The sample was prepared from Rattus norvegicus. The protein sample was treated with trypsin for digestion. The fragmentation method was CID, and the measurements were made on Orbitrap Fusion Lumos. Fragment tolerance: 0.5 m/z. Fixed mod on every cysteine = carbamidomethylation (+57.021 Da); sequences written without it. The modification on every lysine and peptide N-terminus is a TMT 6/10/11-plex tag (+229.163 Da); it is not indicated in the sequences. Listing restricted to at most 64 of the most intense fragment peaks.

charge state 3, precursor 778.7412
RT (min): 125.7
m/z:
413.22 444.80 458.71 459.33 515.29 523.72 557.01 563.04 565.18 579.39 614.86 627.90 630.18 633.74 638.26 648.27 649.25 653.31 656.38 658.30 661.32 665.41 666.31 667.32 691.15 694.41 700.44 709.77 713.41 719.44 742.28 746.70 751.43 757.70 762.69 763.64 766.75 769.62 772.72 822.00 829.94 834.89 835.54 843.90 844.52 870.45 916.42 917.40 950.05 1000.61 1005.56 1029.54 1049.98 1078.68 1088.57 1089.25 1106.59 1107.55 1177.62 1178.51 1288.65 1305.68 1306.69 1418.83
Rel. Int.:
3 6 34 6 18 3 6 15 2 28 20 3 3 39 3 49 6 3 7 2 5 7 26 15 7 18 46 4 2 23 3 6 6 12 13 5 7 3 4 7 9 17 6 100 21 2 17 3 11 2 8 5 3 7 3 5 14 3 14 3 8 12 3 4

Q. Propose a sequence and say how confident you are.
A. ESGYLHIQATKPDTVGC
Match probability: 99%
Next best: none found

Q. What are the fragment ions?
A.
b11++: 843.90
y6+: 648.27
b15+++: 700.44
b13+++: 633.74
b6++: 458.71
b8++: 579.39
b4+: 666.31
b16+++: 719.44
b9++: 614.86
b7++: 515.29
y13++ or b11-H2O++: 834.89
b6+ or y14++: 916.42
b11+++: 563.04
y8+: 1106.59
y9+: 1177.62
y10+: 1305.68
b13++: 950.05
y7+: 1005.56
y10-NH3+: 1288.65
b16++: 1078.68
b10++: 665.41
b10-H2O++: 656.38
y6+ isotope: 649.25
a5+: 751.43
b7+: 1029.54
y11+: 1418.83
y9+ isotope: 1178.51
y8-H2O+: 1088.57
y10+ isotope: 1306.69
y8+ isotope: 1107.55
y10++: 653.31
b14++: 1000.61